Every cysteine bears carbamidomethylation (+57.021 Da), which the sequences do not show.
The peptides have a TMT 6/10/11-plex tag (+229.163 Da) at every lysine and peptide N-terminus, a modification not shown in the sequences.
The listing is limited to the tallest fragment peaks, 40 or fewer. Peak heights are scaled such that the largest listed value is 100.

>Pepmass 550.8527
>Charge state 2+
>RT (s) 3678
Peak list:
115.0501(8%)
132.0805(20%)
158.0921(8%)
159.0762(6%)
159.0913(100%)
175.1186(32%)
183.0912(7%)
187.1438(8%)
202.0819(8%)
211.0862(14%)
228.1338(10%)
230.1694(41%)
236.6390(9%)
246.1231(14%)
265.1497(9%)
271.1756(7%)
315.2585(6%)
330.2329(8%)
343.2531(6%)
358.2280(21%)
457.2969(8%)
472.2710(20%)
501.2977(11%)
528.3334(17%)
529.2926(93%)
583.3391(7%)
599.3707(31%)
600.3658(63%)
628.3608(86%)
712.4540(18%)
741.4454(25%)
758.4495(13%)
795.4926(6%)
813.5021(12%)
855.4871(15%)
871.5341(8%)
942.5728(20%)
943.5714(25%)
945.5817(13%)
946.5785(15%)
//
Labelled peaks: 175.1186 = y1 +R; 758.4495 = y7; 343.2531 = b1 +L; 457.2969 = b2 +N; 528.3334 = b3 +A; 599.3707 = b4 +A; 712.4540 = b5 +L; 813.5021 = b6 +T; 158.0921 = y1-NH3; 271.1756 = y2-NH3; 795.4926 = b6-H2O; 315.2585 = a1; 230.1694 = tag ion
ID: LNAALTIR [99%]
Modified residues: only the fixed ones
Chemical formula: C46[13C]4H90N13[15N]O13
Monoisotopic mass: 1099.6916 Da
Bond coverage: 7 of 7
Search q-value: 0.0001
Protein: Protein Pixie (pix, Q9VSS1)
Residues: 261-268
Observed mass: 1099.691 Da

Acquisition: Taxonomy: Drosophila melanogaster. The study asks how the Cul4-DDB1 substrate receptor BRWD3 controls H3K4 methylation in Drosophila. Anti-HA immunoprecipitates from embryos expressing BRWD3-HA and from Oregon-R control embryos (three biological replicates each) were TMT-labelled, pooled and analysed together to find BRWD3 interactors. Experimental condition: material: embryos; time: 18-24 h after egg laying; extract: anti-HA immunoprecipitation; mixed conditions: BRWD3-HA IP and Oregon-R control IP, 3 replicates each. The digesting enzyme was trypsin. How were the spectra acquired? On Orbitrap Fusion, using HCD.